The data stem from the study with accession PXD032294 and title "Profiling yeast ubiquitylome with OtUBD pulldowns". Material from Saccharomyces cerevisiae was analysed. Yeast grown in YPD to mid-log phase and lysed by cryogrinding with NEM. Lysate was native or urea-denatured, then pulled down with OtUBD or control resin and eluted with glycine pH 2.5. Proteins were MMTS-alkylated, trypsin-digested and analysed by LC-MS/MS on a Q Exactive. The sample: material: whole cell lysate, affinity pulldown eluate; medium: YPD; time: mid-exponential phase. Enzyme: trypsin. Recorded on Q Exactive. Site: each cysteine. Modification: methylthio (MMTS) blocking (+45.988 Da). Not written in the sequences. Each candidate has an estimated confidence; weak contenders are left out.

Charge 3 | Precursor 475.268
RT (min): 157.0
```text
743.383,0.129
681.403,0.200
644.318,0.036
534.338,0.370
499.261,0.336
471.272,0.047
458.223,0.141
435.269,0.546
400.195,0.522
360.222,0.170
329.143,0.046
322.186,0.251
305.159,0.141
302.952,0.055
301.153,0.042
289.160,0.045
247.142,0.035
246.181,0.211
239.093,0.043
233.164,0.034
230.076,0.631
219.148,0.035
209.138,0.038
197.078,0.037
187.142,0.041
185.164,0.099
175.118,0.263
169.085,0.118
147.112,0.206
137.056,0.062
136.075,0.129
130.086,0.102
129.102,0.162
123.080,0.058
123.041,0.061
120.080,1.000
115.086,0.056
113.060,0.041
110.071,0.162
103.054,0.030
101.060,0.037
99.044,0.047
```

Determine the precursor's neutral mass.
By the relation M = (m/z − 1.00728) × 3, M is 1422.782 Da.

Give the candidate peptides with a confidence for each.
VYHVPFFVIFR (firm)

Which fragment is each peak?
175.118 y1 | 322.186 y2 | 435.269 y3 | 534.338 y4 | 681.403 y5 | 400.195 b3 | 499.261 b4 | 743.383 b6 | 305.159 y2-NH3 | 219.148 FV-CO internal | 247.142 FV internal | 110.071 immonium H | 120.080 immonium F | 136.075 immonium Y